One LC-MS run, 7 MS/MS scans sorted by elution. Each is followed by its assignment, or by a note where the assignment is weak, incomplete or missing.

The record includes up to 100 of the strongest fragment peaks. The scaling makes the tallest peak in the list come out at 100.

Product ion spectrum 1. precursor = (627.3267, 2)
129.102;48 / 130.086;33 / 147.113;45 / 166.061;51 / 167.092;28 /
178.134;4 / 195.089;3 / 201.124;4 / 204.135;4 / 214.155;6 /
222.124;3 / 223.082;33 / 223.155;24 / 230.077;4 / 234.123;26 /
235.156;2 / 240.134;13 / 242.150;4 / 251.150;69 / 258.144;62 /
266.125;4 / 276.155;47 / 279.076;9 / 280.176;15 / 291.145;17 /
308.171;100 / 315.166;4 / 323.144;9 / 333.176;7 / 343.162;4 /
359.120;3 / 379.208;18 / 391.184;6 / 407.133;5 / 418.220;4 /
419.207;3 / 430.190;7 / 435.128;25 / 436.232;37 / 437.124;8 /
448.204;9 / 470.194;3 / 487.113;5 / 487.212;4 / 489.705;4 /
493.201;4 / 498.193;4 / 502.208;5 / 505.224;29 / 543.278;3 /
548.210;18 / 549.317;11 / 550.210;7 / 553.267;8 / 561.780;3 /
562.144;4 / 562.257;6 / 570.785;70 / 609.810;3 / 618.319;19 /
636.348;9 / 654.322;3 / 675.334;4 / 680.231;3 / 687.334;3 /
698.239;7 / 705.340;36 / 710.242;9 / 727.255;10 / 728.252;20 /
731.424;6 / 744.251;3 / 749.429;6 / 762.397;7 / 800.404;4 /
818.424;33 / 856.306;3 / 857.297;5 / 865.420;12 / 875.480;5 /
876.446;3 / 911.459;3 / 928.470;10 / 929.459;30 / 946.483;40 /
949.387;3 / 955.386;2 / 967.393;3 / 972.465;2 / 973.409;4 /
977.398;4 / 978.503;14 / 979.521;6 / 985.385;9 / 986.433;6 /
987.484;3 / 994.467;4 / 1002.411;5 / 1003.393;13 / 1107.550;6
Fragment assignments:
  308.171 b2
  570.785 y10++
  258.144 y2-H2O
  129.102 y1-H2O
  276.155 y2
  147.113 y1
  946.483 y9
  436.232 b3
  705.340 y7
  818.424 y8
  130.086 y1-NH3
  929.459 y9-NH3
  505.224 y5
  280.176 a2
  978.503 b9
  549.317 b4
  928.470 y9-H2O
  448.204 y4
  323.144 internal H[Carbamidomethyl]Q
  636.348 b5
  430.190 y4-H2O
  214.155 internal QI-CO
  749.429 b6
  1107.550 b10
  731.424 b6-H2O
  391.184 y3
  230.077 internal GGD
  315.166 internal SLGG
  418.220 b3-H2O
  487.212 y5-H2O
  242.150 internal QI
  343.162 internal LGGD
  201.124 internal IS
  359.120 internal GGDE
  687.334 y7-H2O
  561.780 y10-H2O++
  419.207 b3-NH3
ID: IH[Carbamidomethyl]QISLGGDEK, 0.75

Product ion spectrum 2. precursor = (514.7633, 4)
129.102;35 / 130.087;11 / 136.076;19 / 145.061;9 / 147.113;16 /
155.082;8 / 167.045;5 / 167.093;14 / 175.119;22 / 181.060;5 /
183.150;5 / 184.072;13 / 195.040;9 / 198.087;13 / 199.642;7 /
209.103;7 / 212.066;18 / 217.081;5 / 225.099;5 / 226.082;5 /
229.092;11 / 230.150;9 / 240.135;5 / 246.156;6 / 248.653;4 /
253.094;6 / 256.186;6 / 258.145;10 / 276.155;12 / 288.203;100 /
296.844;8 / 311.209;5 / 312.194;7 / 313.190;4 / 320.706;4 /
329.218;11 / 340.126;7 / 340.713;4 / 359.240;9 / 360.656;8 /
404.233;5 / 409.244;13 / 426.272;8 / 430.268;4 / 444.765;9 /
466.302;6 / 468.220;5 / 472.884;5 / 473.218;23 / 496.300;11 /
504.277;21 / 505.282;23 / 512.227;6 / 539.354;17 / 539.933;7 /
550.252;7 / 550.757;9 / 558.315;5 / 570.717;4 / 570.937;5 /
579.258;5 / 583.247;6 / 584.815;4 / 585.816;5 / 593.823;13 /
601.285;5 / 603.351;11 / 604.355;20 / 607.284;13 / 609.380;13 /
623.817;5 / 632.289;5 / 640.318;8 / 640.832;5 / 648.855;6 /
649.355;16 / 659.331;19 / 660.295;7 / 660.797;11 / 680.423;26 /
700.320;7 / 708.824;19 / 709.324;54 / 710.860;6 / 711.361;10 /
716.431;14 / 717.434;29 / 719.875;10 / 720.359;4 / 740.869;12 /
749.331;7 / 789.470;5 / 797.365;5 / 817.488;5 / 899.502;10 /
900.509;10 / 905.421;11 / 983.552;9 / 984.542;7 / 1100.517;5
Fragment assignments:
  129.102 y1-H2O
  136.076 immonium Y
  708.824 y12++
  539.354 b5
  147.113 y1
  409.244 b4-NH3
  276.155 y2
  329.218 b3
  660.797 y11++ iso1
  905.421 y8
  130.087 y1-NH3
  258.145 y2-H2O
  230.150 b2
  426.272 b4
  660.295 y11++
  312.194 b3-NH3
  749.331 y6
  550.252 y9++
  311.209 b3-H2O
  472.884 y12+++
  320.706 b6++
ID: TKVPLTPGYH[Carbamidomethyl]GVEQSEEK, 0.70

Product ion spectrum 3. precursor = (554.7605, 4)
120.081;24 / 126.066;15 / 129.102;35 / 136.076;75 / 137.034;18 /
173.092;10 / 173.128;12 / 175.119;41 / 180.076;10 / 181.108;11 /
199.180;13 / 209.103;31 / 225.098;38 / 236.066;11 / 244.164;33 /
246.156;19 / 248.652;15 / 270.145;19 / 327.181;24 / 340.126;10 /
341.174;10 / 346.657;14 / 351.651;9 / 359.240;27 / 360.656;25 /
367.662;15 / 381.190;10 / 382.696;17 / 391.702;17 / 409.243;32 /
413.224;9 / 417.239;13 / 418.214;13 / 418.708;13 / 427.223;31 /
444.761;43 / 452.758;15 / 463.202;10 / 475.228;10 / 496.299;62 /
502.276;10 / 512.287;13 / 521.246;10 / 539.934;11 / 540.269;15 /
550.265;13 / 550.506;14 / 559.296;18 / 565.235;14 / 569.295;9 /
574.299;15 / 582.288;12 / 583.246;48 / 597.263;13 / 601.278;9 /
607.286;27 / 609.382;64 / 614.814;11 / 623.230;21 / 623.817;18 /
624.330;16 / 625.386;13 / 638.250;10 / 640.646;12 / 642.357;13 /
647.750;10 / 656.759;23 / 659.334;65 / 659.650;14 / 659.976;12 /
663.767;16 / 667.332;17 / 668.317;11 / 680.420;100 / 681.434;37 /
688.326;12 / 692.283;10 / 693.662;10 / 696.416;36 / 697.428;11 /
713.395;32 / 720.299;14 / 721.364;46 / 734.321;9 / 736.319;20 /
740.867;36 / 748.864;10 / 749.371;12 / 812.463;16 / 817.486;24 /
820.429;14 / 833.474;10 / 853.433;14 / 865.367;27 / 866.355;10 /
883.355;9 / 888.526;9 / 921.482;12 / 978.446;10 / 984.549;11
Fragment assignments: none made
ID: no confident match

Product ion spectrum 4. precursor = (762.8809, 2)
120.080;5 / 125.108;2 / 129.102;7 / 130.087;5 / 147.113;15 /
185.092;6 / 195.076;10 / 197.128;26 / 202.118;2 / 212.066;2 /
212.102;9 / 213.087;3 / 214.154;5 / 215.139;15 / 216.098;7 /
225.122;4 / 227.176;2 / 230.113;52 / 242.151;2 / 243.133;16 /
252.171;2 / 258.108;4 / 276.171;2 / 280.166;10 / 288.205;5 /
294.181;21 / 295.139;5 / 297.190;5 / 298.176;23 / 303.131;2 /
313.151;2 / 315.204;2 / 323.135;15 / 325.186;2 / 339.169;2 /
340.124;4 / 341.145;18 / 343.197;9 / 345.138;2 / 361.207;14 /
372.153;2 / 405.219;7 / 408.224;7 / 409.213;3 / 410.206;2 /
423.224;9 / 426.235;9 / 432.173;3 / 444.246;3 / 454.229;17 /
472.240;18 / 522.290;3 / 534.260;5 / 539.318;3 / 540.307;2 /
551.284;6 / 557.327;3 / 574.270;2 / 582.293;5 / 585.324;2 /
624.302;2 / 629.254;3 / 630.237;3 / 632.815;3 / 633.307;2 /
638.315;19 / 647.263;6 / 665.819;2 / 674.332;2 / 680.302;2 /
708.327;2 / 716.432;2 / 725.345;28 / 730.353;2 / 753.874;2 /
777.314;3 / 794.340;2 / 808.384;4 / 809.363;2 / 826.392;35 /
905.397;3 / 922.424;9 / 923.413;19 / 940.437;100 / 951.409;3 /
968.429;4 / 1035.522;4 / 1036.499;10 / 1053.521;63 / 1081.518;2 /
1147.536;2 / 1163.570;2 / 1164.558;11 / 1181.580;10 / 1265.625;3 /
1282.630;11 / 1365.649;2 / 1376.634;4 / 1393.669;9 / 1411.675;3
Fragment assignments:
  940.437 y8
  1053.521 y9
  230.113 internal TQ
  826.392 y7
  725.345 y6
  294.181 y2
  638.315 y5
  923.413 y8-NH3
  472.240 b4
  454.229 b4-H2O
  243.133 b2
  147.113 y1
  215.139 a2
  1282.630 y11
  1164.558 y10-NH3
  1036.499 y9-NH3
  1181.580 y10
  343.197 internal TQI
  922.424 y8-H2O
  1393.669 y12-H2O
  212.102 internal TQ-H2O
  423.224 y3
  129.102 y1-H2O
  216.098 internal NT
  551.284 y4
  582.293 y10-H2O++
  130.087 y1-NH3
  534.260 y4-NH3
  214.154 internal QI-CO
  120.080 immonium F
  225.122 b2-H2O
  808.384 y7-H2O
  258.108 internal QE
  444.246 a4
  432.173 internal SSQE
  557.327 a5
  1411.675 y12
  632.815 y11-H2O++
  202.118 internal TQ-CO
  633.307 y11-NH3++
  242.151 internal QI
  809.363 y7-NH3
  345.138 internal SQE
  325.186 internal TQI-H2O
  585.324 b5
  276.171 y2-H2O
  303.131 internal NTS
  753.874 precursor-H2O++
  1163.570 y10-H2O
ID: LT[Formyl]TQINTSSQEFK, 0.50; [Formyl]-LTTQINTSSQEFK, 0.35
The fragments leave the site open.
Organism: Legionella pneumophila

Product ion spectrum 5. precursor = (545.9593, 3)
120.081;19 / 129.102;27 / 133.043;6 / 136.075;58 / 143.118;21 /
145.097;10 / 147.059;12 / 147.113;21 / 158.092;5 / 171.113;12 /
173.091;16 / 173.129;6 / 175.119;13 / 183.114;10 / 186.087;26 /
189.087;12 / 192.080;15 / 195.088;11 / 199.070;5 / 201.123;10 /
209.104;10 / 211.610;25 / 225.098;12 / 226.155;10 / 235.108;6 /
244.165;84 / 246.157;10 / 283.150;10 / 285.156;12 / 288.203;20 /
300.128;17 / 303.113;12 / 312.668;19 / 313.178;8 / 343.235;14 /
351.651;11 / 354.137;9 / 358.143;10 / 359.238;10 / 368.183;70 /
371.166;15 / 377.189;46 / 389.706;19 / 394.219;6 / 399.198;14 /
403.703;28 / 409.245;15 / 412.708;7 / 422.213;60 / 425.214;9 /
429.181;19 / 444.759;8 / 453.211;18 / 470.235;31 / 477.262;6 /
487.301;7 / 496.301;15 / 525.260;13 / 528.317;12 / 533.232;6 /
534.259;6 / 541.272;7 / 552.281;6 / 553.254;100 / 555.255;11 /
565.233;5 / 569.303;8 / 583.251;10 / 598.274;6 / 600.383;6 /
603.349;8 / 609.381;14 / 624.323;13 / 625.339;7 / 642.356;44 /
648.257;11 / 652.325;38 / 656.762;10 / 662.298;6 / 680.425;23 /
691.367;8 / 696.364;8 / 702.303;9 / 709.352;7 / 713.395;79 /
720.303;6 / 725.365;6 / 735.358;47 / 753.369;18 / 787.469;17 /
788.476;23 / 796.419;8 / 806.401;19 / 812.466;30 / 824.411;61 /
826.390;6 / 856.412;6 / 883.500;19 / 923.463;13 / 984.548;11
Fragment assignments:
  553.254 b5
  244.165 y2
  713.395 y7
  368.183 b7-H2O++
  824.411 b8
  422.213 b4
  735.358 b7-H2O
  377.189 b7++
  642.356 y6
  652.325 b6
  812.466 y8
  403.703 b8-H2O++
  129.102 y1-H2O
  186.087 internal AN
  211.610 b4++
  143.118 internal AV-CO
  147.113 y1
  883.500 y9
  806.401 b8-H2O
  753.369 b7
  300.128 internal NAN
  173.091 internal TA
  371.166 internal ANAN
  343.235 y3
  399.198 internal NANV
  525.260 a5
  923.463 b9
  285.156 internal GAK[Formyl]
  528.317 y5
  171.113 internal AV
  195.088 b2
  984.548 y10
  183.114 internal VT-H2O
  201.123 internal VT
  226.155 y2-H2O
  145.097 internal TA-CO
  696.364 y7-NH3
  625.339 y6-NH3
  412.708 b8++
  173.129 internal VT-CO
  394.219 a4
  158.092 internal AN-CO
ID: HGAK[Formyl]MVTAVANANVPK, 0.90
Chemical formula: C70H118N22O21S
Matched intensity: 62%
Organism: Legionella pneumophila

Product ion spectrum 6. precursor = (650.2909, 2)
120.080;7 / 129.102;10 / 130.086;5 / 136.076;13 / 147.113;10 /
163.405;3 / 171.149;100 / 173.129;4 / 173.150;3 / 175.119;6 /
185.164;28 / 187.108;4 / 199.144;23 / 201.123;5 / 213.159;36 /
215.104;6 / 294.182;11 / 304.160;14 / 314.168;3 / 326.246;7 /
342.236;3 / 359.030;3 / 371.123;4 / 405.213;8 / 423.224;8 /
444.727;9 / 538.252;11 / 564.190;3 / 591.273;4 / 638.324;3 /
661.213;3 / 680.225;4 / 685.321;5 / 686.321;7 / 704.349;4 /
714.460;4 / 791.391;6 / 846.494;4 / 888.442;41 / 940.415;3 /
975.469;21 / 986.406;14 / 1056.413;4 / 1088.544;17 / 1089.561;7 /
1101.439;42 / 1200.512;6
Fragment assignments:
  171.149 a2
  1101.439 y9
  199.144 b2
  986.406 y8
  294.182 y2
  538.252 y4
  129.102 y1-H2O
  147.113 y1
  423.224 y3
  405.213 y3-H2O
  120.080 immonium F
  1200.512 y10
  215.104 internal VD
  130.086 y1-NH3
  685.321 y5
  187.108 internal VD-CO
  314.168 b3
ID: VVDGS[Formyl]EFDEFK, 0.85
Chemical formula: C58H82N12O22
Matched intensity: 50%
Organism: Legionella pneumophila

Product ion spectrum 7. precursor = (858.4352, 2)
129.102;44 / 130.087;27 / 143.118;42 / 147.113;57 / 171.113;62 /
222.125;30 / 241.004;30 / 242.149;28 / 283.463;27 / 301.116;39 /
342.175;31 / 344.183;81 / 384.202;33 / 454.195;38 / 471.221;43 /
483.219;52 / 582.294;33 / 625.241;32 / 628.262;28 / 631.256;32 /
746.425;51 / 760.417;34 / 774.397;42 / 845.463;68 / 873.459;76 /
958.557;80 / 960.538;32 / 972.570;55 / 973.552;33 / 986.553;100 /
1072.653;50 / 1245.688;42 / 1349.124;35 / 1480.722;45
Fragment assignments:
  986.553 y9
  873.459 y8
  171.113 b2
  147.113 y1
  129.102 y1-H2O
  471.221 b5
  143.118 a2
  774.397 y7
  301.116 internal GNE
  454.195 b5-NH3
  631.256 b6
  342.175 b4
  130.087 y1-NH3
ID: VAGNEC[Carbamidomethyl]VIVVNDAT[Formyl]VK, 0.80

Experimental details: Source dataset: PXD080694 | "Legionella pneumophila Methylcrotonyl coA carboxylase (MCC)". The study's record names Legionella pneumophila subsp. pneumophila and Legionella pneumophila subsp. pneumophila str. Philadelphia 1. Digestion: trypsin. Recorded on Orbitrap Exploris 240.